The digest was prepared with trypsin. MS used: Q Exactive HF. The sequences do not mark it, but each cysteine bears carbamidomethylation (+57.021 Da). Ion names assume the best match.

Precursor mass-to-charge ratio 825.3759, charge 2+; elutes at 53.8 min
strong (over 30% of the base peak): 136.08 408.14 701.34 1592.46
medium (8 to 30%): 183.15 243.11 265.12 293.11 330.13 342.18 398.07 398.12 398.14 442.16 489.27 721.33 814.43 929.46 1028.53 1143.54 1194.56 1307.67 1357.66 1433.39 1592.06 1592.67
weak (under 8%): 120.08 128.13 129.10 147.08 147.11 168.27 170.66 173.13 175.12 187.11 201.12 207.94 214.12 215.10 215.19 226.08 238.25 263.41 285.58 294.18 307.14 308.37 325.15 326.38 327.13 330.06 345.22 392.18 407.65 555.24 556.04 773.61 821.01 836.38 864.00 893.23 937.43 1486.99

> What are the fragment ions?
[(147.11, "y1 +K"), (489.27, "y4 +NDL"), (701.34, "y6 +PD"), (814.43, "y7 +I"), (929.46, "y8 +D"), (1028.53, "y9 +V"), (1143.54, "y10 +D"), (293.11, "b2 +YE"), (408.14, "b3 +D"), (129.10, "y1-18"), (265.12, "a2"), (187.11, "internal-DV-28"), (215.10, "internal-DV"), (327.13, "internal-PDN"), (330.13, "internal-DVD"), (442.16, "internal-PDND"), (555.24, "internal-PDNDL"), (136.08, "Imm-Y")]

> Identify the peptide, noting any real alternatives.
YEDVDVDIPDNDLK, 99%
Probable co-eluting peptide: VNQIGSLTESIEACK, charge 2, m/z 824.91; its peaks: b2 214.12, y2 307.14, b3 342.18, y7 836.38, y8 937.43, y11 1194.56